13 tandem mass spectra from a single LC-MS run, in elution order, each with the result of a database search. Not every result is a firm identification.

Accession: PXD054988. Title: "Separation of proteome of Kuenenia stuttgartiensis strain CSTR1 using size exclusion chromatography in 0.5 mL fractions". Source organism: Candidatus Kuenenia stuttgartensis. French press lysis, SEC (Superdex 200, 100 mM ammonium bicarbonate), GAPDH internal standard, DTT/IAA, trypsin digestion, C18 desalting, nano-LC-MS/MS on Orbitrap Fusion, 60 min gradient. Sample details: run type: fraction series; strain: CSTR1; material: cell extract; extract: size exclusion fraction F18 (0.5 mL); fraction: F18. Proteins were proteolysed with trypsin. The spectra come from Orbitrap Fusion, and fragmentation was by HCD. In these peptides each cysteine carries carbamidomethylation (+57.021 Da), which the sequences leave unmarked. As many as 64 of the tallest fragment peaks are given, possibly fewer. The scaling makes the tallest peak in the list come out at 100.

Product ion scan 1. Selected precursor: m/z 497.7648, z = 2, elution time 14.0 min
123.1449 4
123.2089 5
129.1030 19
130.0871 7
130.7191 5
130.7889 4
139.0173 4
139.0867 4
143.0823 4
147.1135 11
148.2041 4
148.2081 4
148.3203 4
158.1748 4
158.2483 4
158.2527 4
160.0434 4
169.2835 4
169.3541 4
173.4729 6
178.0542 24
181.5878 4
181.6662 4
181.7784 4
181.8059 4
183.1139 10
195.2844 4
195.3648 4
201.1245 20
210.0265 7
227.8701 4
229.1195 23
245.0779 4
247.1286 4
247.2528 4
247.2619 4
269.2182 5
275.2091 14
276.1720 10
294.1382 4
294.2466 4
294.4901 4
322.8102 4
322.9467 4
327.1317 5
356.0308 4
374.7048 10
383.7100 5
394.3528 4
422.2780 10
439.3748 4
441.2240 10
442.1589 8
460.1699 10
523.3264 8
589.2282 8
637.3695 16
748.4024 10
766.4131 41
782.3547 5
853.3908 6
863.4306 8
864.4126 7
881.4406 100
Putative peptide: IDENTFKK (prob. 99%)
Share of listed intensity explained: 61%
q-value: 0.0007
Measured neutral mass: 993.515 Da
Fragment assignments: 129.1030: y1-H2O, 130.0871: y1-NH3, 147.1135: y1, 201.1245: a2, 229.1195: b2, 245.0779: int DE, 275.2091: y2, 276.1720: int FK, 374.7048: y6-H2O++, 383.7100: y6++, 422.2780: y3, 441.2240: y7++, 460.1699: int DENT, 523.3264: y4, 637.3695: y5, 748.4024: y6-H2O, 766.4131: y6, 863.4306: y7-H2O, 864.4126: y7-NH3, 881.4406: y7

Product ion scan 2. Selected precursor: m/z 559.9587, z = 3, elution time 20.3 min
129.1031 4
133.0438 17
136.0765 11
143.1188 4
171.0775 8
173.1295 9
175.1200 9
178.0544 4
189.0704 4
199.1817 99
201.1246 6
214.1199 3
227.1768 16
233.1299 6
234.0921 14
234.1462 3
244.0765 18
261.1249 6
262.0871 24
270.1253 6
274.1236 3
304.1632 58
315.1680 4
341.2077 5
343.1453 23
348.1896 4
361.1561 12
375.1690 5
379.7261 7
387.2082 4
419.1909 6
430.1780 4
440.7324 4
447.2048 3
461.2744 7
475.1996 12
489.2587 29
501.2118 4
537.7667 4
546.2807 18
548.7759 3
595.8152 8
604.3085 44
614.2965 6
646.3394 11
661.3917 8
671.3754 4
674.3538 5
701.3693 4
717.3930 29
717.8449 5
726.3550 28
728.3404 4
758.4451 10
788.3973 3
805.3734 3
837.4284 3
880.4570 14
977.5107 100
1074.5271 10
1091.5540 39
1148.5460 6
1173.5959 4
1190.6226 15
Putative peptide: LICTVNPYIGKDER (prob. 99%)
Share of listed intensity explained: 86%
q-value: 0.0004
Measured neutral mass: 1676.854 Da
Fragment assignments: 133.0438: C(cam) immonium, 136.0765: Y immonium, 173.1295: int TV-CO, 175.1200: y1, 199.1817: a2, 201.1246: int TV, 214.1199: int VN, 227.1768: b2, 233.1299: int PY-CO, 234.0921: int CT-CO, 244.0765: int CT-H2O, 261.1249: int PY, 262.0871: int CT, 274.1236: int IC, 304.1632: y2, 315.1680: int TVN, 343.1453: int CTV-H2O, 361.1561: int CTV, 375.1690: int ICT, 387.2082: b3, 419.1909: y3, 440.7324: y7++, 475.1996: int CTVN, 489.2587: y8++, 537.7667: y9-NH3++, 546.2807: y9++, 595.8152: y10++, 604.3085: y5, 646.3394: y11++, 674.3538: int PYIGKD, 701.3693: b6, 717.3930: y6, 717.8449: y12-NH3++, 726.3550: y12++, 880.4570: y7, 977.5107: y8, 1074.5271: y9-NH3, 1091.5540: y9, 1173.5959: y10-NH3, 1190.6226: y10

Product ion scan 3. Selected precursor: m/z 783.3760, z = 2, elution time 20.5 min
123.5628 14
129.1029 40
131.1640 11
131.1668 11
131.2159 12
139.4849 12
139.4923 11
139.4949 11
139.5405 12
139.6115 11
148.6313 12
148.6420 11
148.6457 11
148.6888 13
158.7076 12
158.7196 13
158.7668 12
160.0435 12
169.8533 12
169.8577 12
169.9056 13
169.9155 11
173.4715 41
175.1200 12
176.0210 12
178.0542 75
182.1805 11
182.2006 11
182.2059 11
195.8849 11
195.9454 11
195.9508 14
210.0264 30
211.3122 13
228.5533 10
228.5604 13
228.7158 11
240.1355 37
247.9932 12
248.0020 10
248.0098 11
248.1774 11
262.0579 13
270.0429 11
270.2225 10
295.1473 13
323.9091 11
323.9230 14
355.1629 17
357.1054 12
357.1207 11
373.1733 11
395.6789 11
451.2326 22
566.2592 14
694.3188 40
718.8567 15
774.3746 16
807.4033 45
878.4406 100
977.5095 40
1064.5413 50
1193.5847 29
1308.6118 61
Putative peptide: EKDESVAIQDFER (prob. 99%)
Share of listed intensity explained: 42%
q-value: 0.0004
Protein match: Chaperone protein ClpB (clpC, Q1Q1E8)
Measured neutral mass: 1564.737 Da
Fragment assignments: 175.1200: y1, 240.1355: b2-H2O, 355.1629: b3-H2O, 373.1733: b3, 451.2326: y3, 566.2592: y4, 694.3188: y5, 718.8567: y12++, 774.3746: prec-H2O++, 807.4033: y6, 878.4406: y7, 977.5095: y8, 1064.5413: y9, 1193.5847: y10, 1308.6118: y11

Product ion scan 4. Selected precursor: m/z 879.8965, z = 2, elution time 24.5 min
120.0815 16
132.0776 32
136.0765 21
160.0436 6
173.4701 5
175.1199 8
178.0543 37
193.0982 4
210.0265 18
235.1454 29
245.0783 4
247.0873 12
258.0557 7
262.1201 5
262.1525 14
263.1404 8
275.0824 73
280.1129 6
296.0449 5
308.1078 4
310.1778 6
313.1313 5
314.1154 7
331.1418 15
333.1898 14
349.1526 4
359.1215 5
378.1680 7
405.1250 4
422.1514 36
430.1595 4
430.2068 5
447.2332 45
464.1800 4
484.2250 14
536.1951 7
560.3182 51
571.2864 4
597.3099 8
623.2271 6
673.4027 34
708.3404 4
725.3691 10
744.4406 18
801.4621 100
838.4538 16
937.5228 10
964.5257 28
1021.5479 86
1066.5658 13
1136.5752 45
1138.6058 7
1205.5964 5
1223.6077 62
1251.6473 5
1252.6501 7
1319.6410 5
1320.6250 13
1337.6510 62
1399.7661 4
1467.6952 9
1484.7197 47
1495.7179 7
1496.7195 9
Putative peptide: NCFNSDGYGAIINASR (prob. 99%)
Share of listed intensity explained: 74%
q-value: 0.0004
Protein match: Orotidine 5'-phosphate decarboxylase (pyrF, Q1Q1G1)
Measured neutral mass: 1757.778 Da
Fragment assignments: 120.0815: F immonium, 136.0765: Y immonium, 175.1199: y1, 247.0873: a2, 258.0557: b2-NH3, 262.1201: int FN, 262.1525: y2, 275.0824: b2, 280.1129: int CF-CO, 308.1078: int CF, 331.1418: int FNS-H2O, 333.1898: y3, 349.1526: int FNS, 405.1250: b3-NH3, 422.1514: b3, 430.2068: y4-NH3, 447.2332: y4, 464.1800: int FNSD, 536.1951: b4, 560.3182: y5, 623.2271: b5, 673.4027: y6, 744.4406: y7, 801.4621: y8, 964.5257: y9, 1021.5479: y10, 1136.5752: y11, 1205.5964: y12-H2O, 1223.6077: y12, 1319.6410: y13-H2O, 1320.6250: y13-NH3, 1337.6510: y13, 1467.6952: y14-NH3, 1484.7197: y14

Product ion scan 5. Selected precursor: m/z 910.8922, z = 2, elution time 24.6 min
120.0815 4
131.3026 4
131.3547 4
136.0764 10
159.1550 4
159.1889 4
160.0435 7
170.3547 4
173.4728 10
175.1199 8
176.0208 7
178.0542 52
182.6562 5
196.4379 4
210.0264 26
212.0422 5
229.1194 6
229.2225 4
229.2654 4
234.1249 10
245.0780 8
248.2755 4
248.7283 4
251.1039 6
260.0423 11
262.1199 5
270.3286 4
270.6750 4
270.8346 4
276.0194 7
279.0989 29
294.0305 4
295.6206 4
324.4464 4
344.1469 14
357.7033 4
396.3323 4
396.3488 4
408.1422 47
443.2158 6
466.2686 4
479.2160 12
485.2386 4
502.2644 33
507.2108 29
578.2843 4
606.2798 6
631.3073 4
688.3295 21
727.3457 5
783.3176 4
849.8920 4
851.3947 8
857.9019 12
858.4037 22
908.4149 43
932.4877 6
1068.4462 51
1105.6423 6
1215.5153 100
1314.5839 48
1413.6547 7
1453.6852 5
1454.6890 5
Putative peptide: YDEVVFCGYGEPTER (prob. 99%)
Share of listed intensity explained: 64%
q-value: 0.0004
Measured neutral mass: 1819.770 Da
Fragment assignments: 120.0815: F immonium, 136.0764: Y immonium, 175.1199: y1, 229.1194: int EV, 245.0780: int DE, 251.1039: a2, 279.0989: b2, 344.1469: int DEV, 408.1422: b3, 443.2158: int DEVV, 479.2160: a4, 485.2386: y4-NH3, 502.2644: y4, 507.2108: b4, 578.2843: a5, 606.2798: b5, 631.3073: y5, 688.3295: y6, 851.3947: y7, 908.4149: y8, 1068.4462: y9, 1215.5153: y10, 1314.5839: y11, 1413.6547: y12

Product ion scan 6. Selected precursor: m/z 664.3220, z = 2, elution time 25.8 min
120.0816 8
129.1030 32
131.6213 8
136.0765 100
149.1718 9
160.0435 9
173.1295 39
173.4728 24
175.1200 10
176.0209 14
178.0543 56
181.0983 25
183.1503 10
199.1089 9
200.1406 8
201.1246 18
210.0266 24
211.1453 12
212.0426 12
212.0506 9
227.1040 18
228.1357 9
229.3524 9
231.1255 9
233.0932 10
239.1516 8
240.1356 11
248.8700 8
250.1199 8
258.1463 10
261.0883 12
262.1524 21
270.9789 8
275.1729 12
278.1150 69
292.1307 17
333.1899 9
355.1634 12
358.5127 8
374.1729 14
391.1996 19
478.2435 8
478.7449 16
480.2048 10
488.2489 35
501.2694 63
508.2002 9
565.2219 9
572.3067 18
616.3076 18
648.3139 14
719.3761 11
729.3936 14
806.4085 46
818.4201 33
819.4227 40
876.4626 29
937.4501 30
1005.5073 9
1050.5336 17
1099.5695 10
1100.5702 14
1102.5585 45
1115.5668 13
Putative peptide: YNLMSFAPEQK (prob. 99%)
Share of listed intensity explained: 39%
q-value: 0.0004
Protein match: Uncharacterized protein (KsCSTR_22530, Q1Q3E3)
Measured neutral mass: 1326.629 Da
Fragment assignments: 120.0816: F immonium, 129.1030: y1-H2O, 136.0765: Y immonium, 250.1199: a2, 258.1463: y2-NH3, 261.0883: b2-NH3, 275.1729: y2, 278.1150: b2, 355.1634: int PEQ, 374.1729: b3-NH3, 391.1996: b3, 501.2694: y4, 572.3067: y5, 719.3761: y6, 806.4085: y7, 937.4501: y8, 1050.5336: y9

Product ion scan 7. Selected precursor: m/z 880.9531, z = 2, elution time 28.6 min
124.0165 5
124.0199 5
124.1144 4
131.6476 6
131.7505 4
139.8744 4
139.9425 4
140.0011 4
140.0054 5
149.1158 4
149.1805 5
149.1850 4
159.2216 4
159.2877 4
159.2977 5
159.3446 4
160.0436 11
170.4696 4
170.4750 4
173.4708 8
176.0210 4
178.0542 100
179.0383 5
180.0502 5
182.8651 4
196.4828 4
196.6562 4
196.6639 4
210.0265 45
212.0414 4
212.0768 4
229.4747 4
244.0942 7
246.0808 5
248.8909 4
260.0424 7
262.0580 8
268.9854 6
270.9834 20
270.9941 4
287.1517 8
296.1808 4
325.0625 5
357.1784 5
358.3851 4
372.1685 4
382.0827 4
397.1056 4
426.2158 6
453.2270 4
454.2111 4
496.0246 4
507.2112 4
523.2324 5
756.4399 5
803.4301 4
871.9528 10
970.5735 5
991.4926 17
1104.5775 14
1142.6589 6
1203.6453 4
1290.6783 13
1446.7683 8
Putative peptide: QWGVSVIGMTNLQEAK (prob. 90%)
Share of listed intensity explained: 18%
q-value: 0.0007
Measured neutral mass: 1759.892 Da
Fragment assignments: 287.1517: a2, 372.1685: b3, 453.2270: b4-H2O, 454.2111: b4-NH3, 803.4301: y7, 871.9528: prec-H2O++, 991.4926: y9, 1104.5775: y10, 1203.6453: y11, 1290.6783: y12, 1446.7683: y14

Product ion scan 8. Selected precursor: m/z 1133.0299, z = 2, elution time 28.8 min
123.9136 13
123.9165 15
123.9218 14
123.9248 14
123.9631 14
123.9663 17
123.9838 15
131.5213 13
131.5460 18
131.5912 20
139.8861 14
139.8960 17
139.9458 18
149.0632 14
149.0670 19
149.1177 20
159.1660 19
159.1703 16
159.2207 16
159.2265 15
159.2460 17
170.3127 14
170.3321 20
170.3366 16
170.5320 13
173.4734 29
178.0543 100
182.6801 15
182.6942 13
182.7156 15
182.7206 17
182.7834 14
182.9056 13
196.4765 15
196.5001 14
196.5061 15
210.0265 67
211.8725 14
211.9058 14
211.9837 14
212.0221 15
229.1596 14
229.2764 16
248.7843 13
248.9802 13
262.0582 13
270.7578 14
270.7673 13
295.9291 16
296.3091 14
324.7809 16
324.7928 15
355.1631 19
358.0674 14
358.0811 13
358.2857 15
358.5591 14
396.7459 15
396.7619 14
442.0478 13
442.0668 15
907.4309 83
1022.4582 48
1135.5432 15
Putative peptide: DGVTVADETELIDPYENTGAR (prob. 60%); alternatively anything else (prob. 40%)
Measured neutral mass: 2264.045 Da
Fragment assignments: 355.1631: b4-H2O, 907.4309: y8, 1022.4582: y9, 1135.5432: y10

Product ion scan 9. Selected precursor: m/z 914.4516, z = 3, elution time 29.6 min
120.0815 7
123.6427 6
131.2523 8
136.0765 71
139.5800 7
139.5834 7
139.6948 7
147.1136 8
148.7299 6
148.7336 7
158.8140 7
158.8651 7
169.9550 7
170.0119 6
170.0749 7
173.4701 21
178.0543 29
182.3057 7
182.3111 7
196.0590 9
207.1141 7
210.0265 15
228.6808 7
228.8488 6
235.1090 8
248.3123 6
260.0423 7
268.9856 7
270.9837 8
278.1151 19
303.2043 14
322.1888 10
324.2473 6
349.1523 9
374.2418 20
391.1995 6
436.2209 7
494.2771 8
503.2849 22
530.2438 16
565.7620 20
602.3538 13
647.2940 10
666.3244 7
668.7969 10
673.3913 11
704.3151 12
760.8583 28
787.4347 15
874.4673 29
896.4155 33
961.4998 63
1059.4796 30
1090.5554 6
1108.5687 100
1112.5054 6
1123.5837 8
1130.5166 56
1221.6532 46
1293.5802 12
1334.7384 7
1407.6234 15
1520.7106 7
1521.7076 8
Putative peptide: AIHATGDTEYAYNLLFSSNAVEAGVK (prob. 99%)
Share of listed intensity explained: 76%
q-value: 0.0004
Measured neutral mass: 2740.333 Da
Fragment assignments: 120.0815: F immonium, 136.0765: Y immonium, 147.1136: y1, 207.1141: int YA-CO, 235.1090: int YA, 278.1151: int YN, 303.2043: y3, 322.1888: b3, 349.1523: int AYN, 374.2418: y4, 391.1995: int YNL, 494.2771: b5, 503.2849: y5, 530.2438: b10++, 565.7620: b11++, 602.3538: y6, 647.2940: b12++, 666.3244: b7, 673.3913: y7, 704.3151: b13++, 760.8583: b14++, 787.4347: y8, 874.4673: y9, 896.4155: b9, 961.4998: y10, 1059.4796: b10, 1090.5554: y11-H2O, 1108.5687: y11, 1112.5054: b11-H2O, 1130.5166: b11, 1221.6532: y12, 1293.5802: b12, 1334.7384: y13, 1407.6234: b13, 1520.7106: b14, 1521.7076: b14 iso1

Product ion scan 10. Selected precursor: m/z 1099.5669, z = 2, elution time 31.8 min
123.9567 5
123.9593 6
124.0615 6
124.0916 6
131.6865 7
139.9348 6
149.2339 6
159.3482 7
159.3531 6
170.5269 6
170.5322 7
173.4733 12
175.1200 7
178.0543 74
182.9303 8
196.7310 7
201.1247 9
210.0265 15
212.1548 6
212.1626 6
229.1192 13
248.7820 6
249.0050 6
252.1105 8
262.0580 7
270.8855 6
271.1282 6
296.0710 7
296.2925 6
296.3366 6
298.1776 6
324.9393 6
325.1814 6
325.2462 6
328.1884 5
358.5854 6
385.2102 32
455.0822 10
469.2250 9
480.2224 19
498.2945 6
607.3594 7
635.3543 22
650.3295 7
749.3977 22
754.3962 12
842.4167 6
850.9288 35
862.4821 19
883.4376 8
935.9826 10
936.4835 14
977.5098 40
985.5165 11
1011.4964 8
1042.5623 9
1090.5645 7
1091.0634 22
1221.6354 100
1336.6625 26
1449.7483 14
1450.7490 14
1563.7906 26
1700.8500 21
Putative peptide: DIVGIHNLDPLQEATLMYR (prob. 99%)
Share of listed intensity explained: 65%
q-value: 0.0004
Protein match: Hemerythrin HHE cation binding domain protein (KsCSTR_40340, Q1Q7N9)
Measured neutral mass: 2197.119 Da
Fragment assignments: 175.1200: y1, 201.1247: a2, 229.1192: b2, 252.1105: int HN, 328.1884: b3, 385.2102: b4, 469.2250: y3, 480.2224: int HNLD, 498.2945: b5, 607.3594: a6, 635.3543: b6, 749.3977: b7, 754.3962: y6, 842.4167: y14-NH3++, 850.9288: y14++, 862.4821: b8, 883.4376: y7, 935.9826: y16++, 936.4835: y16++ iso1, 977.5098: b9, 985.5165: y17++, 1011.4964: y8, 1090.5645: prec-H2O++, 1091.0634: prec-NH3++, 1221.6354: y10, 1336.6625: y11, 1449.7483: y12, 1450.7490: y12 iso1, 1563.7906: y13, 1700.8500: y14

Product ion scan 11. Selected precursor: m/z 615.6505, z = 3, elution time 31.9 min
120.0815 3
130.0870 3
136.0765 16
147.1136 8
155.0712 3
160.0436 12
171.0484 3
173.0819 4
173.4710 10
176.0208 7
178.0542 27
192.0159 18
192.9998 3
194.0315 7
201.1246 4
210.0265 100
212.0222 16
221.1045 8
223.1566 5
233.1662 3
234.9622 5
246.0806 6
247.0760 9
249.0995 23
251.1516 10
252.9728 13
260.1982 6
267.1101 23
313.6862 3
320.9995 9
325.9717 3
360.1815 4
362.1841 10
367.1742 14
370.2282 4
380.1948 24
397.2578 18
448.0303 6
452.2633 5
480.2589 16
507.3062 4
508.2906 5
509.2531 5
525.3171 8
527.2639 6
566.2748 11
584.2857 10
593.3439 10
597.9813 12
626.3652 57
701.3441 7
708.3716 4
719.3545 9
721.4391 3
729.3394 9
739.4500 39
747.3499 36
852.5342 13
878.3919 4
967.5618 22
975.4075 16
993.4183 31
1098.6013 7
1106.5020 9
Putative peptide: EHLFGYMDLLTQHIK (prob. 99%)
Share of listed intensity explained: 62%
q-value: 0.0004
Protein match: Hemerythrin HHE cation binding domain protein (KsCSTR_40340, Q1Q7N9)
Measured neutral mass: 1843.930 Da
Fragment assignments: 120.0815: F immonium, 130.0870: y1-NH3, 136.0765: Y immonium, 147.1136: y1, 223.1566: int HL-CO, 247.0760: int MD, 249.0995: b2-H2O, 251.1516: int HL, 260.1982: y2, 267.1101: b2, 313.6862: y5++, 362.1841: b3-H2O, 367.1742: int TQH, 370.2282: y6++, 380.1948: b3, 397.2578: y3, 480.2589: int LTQH, 507.3062: y4-H2O, 508.2906: y4-NH3, 509.2531: b4-H2O, 525.3171: y4, 527.2639: b4, 566.2748: b5-H2O, 584.2857: b5, 626.3652: y5, 719.3545: a6, 721.4391: y6-H2O, 729.3394: b6-H2O, 739.4500: y6, 747.3499: b6, 852.5342: y7, 878.3919: b7, 967.5618: y8, 975.4075: b8-H2O, 993.4183: b8, 1098.6013: y9, 1106.5020: b9

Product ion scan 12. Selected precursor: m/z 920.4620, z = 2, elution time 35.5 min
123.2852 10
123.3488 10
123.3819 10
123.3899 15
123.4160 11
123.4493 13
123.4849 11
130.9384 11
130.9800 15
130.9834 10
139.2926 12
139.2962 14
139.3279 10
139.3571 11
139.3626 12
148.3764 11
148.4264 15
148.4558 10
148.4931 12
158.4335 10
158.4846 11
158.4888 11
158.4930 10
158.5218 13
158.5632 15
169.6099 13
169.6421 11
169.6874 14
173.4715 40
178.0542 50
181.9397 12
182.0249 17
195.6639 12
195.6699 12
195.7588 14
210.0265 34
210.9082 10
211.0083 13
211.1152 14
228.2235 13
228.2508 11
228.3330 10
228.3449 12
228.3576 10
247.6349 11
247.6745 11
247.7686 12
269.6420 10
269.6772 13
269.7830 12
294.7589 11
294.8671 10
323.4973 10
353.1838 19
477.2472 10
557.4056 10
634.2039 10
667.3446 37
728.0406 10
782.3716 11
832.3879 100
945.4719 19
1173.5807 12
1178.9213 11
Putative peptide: [Gln->pyro-Glu]-QQLSNLDLIPEEWSGK (prob. 90%)
Share of listed intensity explained: 22%
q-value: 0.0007
Protein match: Translation initiation factor IF-2 (infB, Q1Q1G5)
Measured neutral mass: 1838.909 Da
Fragment assignments: 353.1838: b3, 477.2472: y4, 667.3446: b6, 782.3716: b7, 832.3879: y7, 945.4719: y8, 1173.5807: y10

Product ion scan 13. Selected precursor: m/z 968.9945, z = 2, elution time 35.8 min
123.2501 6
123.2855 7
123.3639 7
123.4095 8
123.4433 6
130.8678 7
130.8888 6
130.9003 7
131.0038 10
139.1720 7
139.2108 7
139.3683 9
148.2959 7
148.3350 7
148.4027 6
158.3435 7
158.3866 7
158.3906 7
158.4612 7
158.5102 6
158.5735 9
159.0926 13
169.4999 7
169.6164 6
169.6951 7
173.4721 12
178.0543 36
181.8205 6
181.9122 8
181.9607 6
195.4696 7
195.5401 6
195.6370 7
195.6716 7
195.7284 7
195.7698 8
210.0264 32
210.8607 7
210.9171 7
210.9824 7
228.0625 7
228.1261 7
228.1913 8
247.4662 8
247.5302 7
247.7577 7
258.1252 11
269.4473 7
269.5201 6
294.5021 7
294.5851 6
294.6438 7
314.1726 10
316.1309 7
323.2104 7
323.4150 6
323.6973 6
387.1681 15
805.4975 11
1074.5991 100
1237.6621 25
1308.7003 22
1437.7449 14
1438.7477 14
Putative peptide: EIAWEAYPGDIIGFVTR (prob. 90%)
Share of listed intensity explained: 33%
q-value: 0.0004
Protein match: Peptide chain release factor 3 (pfrC, Q1Q7N1)
Measured neutral mass: 1935.974 Da
Fragment assignments: 159.0926: W immonium, 314.1726: b3, 387.1681: int AWE, 805.4975: y7, 1074.5991: y10, 1237.6621: y11, 1308.7003: y12, 1437.7449: y13, 1438.7477: y13 iso1